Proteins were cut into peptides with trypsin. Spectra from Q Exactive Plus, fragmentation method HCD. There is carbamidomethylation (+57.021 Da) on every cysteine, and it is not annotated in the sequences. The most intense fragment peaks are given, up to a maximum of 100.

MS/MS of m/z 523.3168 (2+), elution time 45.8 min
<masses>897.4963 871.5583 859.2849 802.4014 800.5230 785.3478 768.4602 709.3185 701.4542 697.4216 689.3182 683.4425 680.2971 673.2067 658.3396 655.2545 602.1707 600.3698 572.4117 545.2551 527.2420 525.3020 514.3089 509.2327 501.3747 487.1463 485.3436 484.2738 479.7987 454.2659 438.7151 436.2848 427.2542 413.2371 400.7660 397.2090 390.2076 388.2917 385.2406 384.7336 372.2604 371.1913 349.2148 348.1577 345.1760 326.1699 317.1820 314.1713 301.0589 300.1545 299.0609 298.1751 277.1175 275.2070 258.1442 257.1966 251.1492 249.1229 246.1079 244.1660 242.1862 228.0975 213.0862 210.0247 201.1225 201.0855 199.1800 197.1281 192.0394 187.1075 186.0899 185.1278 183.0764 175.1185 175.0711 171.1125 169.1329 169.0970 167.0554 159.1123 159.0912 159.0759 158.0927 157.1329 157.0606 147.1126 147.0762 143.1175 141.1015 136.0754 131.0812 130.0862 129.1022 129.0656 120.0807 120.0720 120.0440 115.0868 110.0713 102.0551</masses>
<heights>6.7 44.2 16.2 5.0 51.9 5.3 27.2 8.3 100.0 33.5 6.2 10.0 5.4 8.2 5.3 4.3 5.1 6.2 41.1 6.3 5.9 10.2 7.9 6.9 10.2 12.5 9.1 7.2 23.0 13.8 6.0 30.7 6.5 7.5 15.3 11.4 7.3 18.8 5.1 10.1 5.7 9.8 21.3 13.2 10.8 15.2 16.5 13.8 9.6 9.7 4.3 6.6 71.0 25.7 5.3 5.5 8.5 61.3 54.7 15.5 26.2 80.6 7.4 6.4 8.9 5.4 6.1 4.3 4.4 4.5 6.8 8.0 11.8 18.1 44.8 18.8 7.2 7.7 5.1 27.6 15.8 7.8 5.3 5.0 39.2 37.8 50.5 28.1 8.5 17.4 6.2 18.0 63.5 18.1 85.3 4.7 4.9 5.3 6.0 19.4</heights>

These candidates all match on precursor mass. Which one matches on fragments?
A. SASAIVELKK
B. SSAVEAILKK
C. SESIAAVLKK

B, SSAVEAILKK. Matched ions (b and y): 9 for A, 16 for B and 5 for C.

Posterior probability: 99%
Peaks accounted for:
147.1126: y1
275.2070: y2
388.2917: y3
501.3747: y4
572.4117: y5
701.4542: y6
800.5230: y7
400.7660: y7²⁺
871.5583: y8
436.2848: y8²⁺
479.7987: y9²⁺
175.0711: b2
246.1079: b3
345.1760: b4
545.2551: b6
658.3396: b7
129.1022: y1-H2O
130.0862: y1-NH3
257.1966: y2-H2O
683.4425: y6-H2O
157.0606: b2-H2O
228.0975: b3-H2O
527.2420: b6-H2O
147.0762: a2
317.1820: a4
514.3089: precursor-H2O²⁺
131.0812: int(SA-CO)
143.1175: int(AV-CO)
157.1329: int(AI-CO)
159.0759: int(SA)
171.1125: int(AV)
183.0764: int(EA-H2O)
185.1278: int(AI)
201.0855: int(EA)
242.1862: int(LK)
258.1442: int(SAV)
300.1545: int(AVE)
314.1713: int(EAI)
371.1913: int(AVEA)
413.2371: int(VEAI)
427.2542: int(EAIL)
102.0551: Imm-E